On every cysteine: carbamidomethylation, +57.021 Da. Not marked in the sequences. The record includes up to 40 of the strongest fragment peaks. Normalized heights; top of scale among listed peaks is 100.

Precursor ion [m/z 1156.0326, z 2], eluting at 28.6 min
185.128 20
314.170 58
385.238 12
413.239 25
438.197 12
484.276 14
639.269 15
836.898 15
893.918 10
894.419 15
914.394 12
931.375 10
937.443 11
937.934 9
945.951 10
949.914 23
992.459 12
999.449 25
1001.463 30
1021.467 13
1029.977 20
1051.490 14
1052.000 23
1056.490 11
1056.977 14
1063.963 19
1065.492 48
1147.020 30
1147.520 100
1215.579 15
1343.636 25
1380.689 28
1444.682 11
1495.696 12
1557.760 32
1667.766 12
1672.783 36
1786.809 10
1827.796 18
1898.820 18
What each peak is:
185.13,b2
314.17,b3
413.24,b4
438.20,y4
484.28,b5
639.27,y6
836.90,b15^2
893.92,b16^2
894.42,b16^2 M+1
914.39,y16^2
931.38,b9
937.44,b17^2
949.91,y17^2
992.46,b18-18^2
999.45,y18^2
1001.46,b18^2
1021.47,b19-17^2
1029.98,b19^2
1056.49,b20-18^2
1056.98,b20-17^2
1063.96,y19^2
1065.49,b20^2
1147.02,prec-18^2
1147.52,prec-17^2
1215.58,b11
1343.64,b12
1380.69,y12
1444.68,b13
1495.70,y13
1557.76,b14
1667.77,y15
1672.78,b15
1786.81,b16
1827.80,y16
1898.82,y17
Matches:
  LAEVACGDDRKQTIDNSQGAY	99%
Mods: only the fixed ones; Calculated mass: 2310.0546 Da; Error: -1.7 ppm; Neutral mass: 2310.051 Da

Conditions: Derived from Homo sapiens. The peptide ions were fragmented by HCD.